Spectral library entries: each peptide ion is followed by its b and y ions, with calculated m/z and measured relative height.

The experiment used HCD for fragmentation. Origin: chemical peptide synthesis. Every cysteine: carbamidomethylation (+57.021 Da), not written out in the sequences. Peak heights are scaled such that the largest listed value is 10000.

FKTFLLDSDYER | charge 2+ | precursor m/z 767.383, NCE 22
175.119; 996 [y1]
276.171; 9614 [b2]
304.162; 239 [y2]
377.218; 2632 [b3]
467.225; 2128 [y3]
524.287; 1354 [b4]
582.252; 484 [y4]
629.801; 62 [y10^2]
637.371; 3411 [b5]
669.284; 3291 [y5]
693.849; 2031 [y11^2]
750.455; 3499 [b6]
784.311; 6479 [y6]
865.482; 1832 [b7]
897.395; 6997 [y7]
952.514; 337 [b8]
1010.479; 3540 [y8]
1067.541; 968 [b9]
1157.547; 3752 [y9]
1230.604; 82 [b10]
1258.595; 10000 [y10]
1359.647; 389 [b11]

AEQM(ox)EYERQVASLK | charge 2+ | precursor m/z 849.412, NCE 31
147.113; 10000 [y1]
260.197; 6274 [y2]
329.146; 2273 [b3]
347.229; 9194 [y3]
418.266; 7886 [y4]
476.181; 1719 [b4]
591.248; 5234 [b9^2]
640.782; 2250 [b10^2]
676.301; 2734 [b11^2]
749.372; 2290 [y12^2]
1093.600; 2100 [y9]
1222.643; 5713 [y10]
1280.558; 2086 [b10]
1351.595; 1887 [b11]
1438.627; 2208 [b12]

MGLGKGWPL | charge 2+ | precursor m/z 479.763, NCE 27
132.102; 4050 [y1]
189.069; 1938 [b2]
229.155; 7378 [y2]
302.153; 562 [b3]
365.689; 158 [b7^2]
385.732; 199 [y7^2]
414.215; 1069 [b8^2]
487.270; 323 [b5]
544.291; 355 [b6]
657.372; 2959 [y6]
730.370; 4431 [b7]
770.456; 1642 [y7]
827.477; 10000 [y8]

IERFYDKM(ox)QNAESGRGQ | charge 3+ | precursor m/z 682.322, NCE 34
147.076; 1158 [y1]
204.098; 609 [y2]
243.134; 927 [b2]
360.199; 246 [y3]
399.235; 1576 [b3]
412.701; 259 [b6^2]
417.220; 1930 [y4]
476.748; 547 [b7^2]
504.252; 8535 [y5]
546.303; 758 [b4]
550.266; 811 [b8^2]
611.286; 285 [y11^2]
614.295; 967 [b9^2]
633.295; 9062 [y6]
671.316; 432 [b10^2]
704.332; 9648 [y7]
709.367; 1965 [b5]
818.375; 7251 [y8]
824.394; 10000 [b6]
946.434; 3054 [y9]
952.489; 5420 [b7]
1093.469; 240 [y10]
1099.524; 400 [b8]

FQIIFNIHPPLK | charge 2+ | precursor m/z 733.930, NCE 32
147.113; 410 [y1]
260.197; 179 [y2]
276.134; 10000 [b2]
357.250; 903 [y3]
389.218; 2886 [b3]
454.302; 8862 [y4]
483.282; 202 [y8^2]
502.302; 311 [b4]
539.824; 229 [y9^2]
591.361; 1163 [y5]
596.366; 211 [y10^2]
704.445; 377 [y6]
763.414; 184 [b6]
818.488; 1113 [y7]
876.498; 225 [b7]
965.557; 3877 [y8]
1013.557; 292 [b8]
1078.641; 3286 [y9]
1191.725; 3110 [y10]
1320.746; 89 [b11]

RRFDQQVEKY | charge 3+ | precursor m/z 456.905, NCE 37
157.108; 238 [b2^2]
182.081; 3140 [y1]
230.643; 101 [b3^2]
288.156; 7310 [b4^2]
310.176; 847 [y2]
313.210; 425 [b2]
352.185; 2712 [b5^2]
416.215; 10000 [b6^2]
439.219; 196 [y3]
460.278; 277 [b3]
465.749; 2776 [b7^2]
530.270; 4026 [b8^2]
538.287; 104 [y4]
575.305; 2532 [b4]
594.318; 1823 [b9^2]
703.363; 609 [b5]
831.422; 690 [b6]
930.490; 93 [b7]
1059.533; 135 [b8]

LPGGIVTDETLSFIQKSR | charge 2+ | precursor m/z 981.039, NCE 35
175.119; 1099 [y1]
211.144; 905 [b2]
262.151; 1013 [y2]
268.166; 384 [b3]
325.187; 10000 [b4]
390.246; 973 [y3]
438.271; 2463 [b5]
518.305; 1610 [y4]
537.340; 970 [b6]
604.835; 107 [y10^2]
631.389; 1141 [y5]
638.387; 158 [b7]
662.349; 79 [y11^2]
712.873; 410 [y12^2]
753.414; 499 [b8]
762.407; 575 [y13^2]
778.457; 1059 [y6]
818.949; 165 [y14^2]
847.460; 335 [y15^2]
865.489; 2717 [y7]
875.970; 469 [y16^2]
882.457; 129 [b9]
924.497; 3074 [y17^2]
978.573; 1910 [y8]
983.504; 178 [b10]
1079.621; 2615 [y9]
1208.663; 3218 [y10]
1323.690; 2976 [y11]
1424.738; 7422 [y12]
1523.806; 4866 [y13]
1636.891; 407 [y14]
1693.912; 359 [y15]
1750.933; 1534 [y16]
1847.986; 124 [y17]

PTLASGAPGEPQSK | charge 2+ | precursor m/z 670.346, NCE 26
147.113; 496 [y1]
199.108; 2651 [b2]
234.145; 532 [y2]
312.192; 2500 [b3]
383.229; 3274 [b4]
459.256; 4482 [y4]
470.261; 1382 [b5]
514.754; 656 [y11^2]
527.282; 773 [b6]
571.296; 699 [y12^2]
588.299; 218 [y5]
598.320; 3843 [b7]
621.820; 199 [y13^2]
645.320; 509 [y6]
742.373; 10000 [y7]
813.410; 1688 [y8]
870.432; 3611 [y9]
881.436; 1482 [b10]
957.464; 5825 [y10]
1028.501; 3850 [y11]
1106.548; 311 [b12]
1141.585; 2075 [y12]
1242.632; 588 [y13]

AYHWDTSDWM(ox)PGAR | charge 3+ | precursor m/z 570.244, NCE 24
175.119; 144 [y1]
200.619; 1486 [y4^2]
235.108; 28 [b2]
246.156; 42 [y2]
274.136; 477 [y5^2]
303.178; 295 [y3]
337.140; 12 [b5^2]
367.176; 815 [y6^2]
372.167; 414 [b3]
387.664; 76 [b6^2]
400.230; 10000 [y4]
424.690; 85 [y7^2]
431.180; 45 [b7^2]
468.206; 33 [y8^2]
488.693; 243 [b8^2]
518.729; 16 [y9^2]
547.266; 1493 [y5]
558.246; 207 [b4]
581.733; 948 [b9^2]
655.251; 709 [b10^2]
669.283; 10 [y11^2]
673.273; 228 [b5]
732.288; 6 [b12^2]
733.345; 340 [y6]
737.812; 18 [y12^2]
767.806; 6 [b13^2]
774.321; 194 [b6]
819.344; 7 [y13^2]
848.372; 152 [y7]
861.353; 157 [b7]
935.404; 44 [y8]
976.380; 1482 [b8]
1162.459; 630 [b9]
1309.494; 208 [b10]

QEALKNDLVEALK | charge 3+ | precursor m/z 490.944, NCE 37
147.113; 10000 [y1]
258.108; 1038 [b2]
260.197; 5947 [y2]
329.146; 417 [b3]
331.234; 5259 [y3]
460.277; 6665 [y4]
515.301; 360 [y9^2]
559.345; 8262 [y5]
570.325; 478 [b5]
672.429; 2472 [y6]
787.456; 1371 [y7]
901.499; 2452 [y8]
1029.594; 382 [y9]